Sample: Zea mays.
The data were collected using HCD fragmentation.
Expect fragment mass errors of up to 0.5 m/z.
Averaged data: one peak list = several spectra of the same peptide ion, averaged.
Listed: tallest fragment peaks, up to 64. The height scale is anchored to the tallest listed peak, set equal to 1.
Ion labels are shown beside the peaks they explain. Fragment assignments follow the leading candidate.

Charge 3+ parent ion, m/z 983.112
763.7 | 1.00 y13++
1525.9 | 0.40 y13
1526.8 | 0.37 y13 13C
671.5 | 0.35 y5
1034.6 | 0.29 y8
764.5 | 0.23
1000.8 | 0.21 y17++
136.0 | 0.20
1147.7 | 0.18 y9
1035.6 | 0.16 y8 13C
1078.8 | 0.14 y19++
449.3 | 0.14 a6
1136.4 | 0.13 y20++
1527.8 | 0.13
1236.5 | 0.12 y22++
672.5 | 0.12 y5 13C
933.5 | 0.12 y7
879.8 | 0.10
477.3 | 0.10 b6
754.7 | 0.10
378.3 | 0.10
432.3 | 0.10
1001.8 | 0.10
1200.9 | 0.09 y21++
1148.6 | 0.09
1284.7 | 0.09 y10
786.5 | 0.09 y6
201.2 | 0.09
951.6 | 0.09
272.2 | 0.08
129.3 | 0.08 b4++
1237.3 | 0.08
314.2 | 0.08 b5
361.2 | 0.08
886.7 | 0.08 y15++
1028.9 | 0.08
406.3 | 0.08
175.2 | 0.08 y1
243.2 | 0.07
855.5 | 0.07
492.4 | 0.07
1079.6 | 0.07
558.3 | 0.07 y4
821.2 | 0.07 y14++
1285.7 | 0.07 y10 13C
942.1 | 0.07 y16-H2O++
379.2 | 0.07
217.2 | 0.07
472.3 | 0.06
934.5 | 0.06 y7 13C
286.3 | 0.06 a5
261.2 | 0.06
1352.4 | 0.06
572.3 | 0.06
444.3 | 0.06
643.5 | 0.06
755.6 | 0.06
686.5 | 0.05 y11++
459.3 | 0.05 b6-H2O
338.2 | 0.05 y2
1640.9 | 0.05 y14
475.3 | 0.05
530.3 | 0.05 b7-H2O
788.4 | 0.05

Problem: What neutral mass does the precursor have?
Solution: It is 2946.314 Da, since (m/z − 1.00728) × 3 gives that value.

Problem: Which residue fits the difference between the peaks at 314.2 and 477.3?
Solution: Delta = 163.1; match: tyrosine (Y) (residue mass 163.1).

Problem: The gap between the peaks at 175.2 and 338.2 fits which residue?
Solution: Measured gap 163.0 versus residue mass 163.1: a match to tyrosine (Y).

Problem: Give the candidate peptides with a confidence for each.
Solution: AAGGGYAEDGVVEMDPGSHLTFDLGYYR
Assignment confidence: confident, 99%

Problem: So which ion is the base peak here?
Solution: The ion at m/z 763.7 is y13++, corresponding to the last 13 residues (PGSHLTFDLGYYR), charge 2+.

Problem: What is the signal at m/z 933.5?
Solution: That peak, m/z 933.5, is y7: the last 7 residues (FDLGYYR), charge 1+.